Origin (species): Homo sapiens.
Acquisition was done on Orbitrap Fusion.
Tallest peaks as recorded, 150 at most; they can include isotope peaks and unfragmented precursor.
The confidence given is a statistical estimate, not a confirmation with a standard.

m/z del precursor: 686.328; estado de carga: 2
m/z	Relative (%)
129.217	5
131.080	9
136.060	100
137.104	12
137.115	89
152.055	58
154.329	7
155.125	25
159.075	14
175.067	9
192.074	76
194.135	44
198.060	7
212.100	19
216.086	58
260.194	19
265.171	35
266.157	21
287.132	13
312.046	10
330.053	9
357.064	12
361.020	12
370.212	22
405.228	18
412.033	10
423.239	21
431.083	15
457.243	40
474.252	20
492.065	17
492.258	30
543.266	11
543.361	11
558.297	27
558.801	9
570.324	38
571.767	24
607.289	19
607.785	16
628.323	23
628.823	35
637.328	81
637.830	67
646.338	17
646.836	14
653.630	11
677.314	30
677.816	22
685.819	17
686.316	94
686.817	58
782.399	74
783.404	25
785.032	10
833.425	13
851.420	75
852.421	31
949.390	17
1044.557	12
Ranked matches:
- GTAGK(+8)S(ph)PDLSSQK(+8) (99%)
Modifications: a heavy SILAC label on K5, phosphorylation on S6 and a heavy SILAC label on K13
Calculated monoisotopic mass: 1370.6414 Da
Share of listed intensity explained: 66%
Protein's organism: Homo sapiens
Labelled peaks:
a2 131.080
y1-H2O 137.115
y1 155.125
b2 159.075
internal SS 175.067
internal GK(+8) 194.135
b3-H2O 212.100
y2-H2O 265.171
y2-NH3 266.157
b4 287.132
y3 370.212
b5-H2O 405.228
b5 423.239
y4 457.243
b6-H3PO4 492.258
y9++ 543.266
y11-H3PO4++ 558.297
y11-H3PO4++ iso1 558.801
y5 570.324
y10++ 571.767
y11++ 607.289
y11++ iso1 607.785
precursor-H3PO4++ 637.328
precursor-H3PO4++ iso1 637.830
precursor-H2O++ 677.314
precursor-H2O++ iso1 677.816
precursor++ 686.316
precursor++ iso1 686.817
y7 782.399
y7 iso1 783.404
y8-H3PO4 851.420
y8-H3PO4 iso1 852.421
y8 949.390
y10-H3PO4 1044.557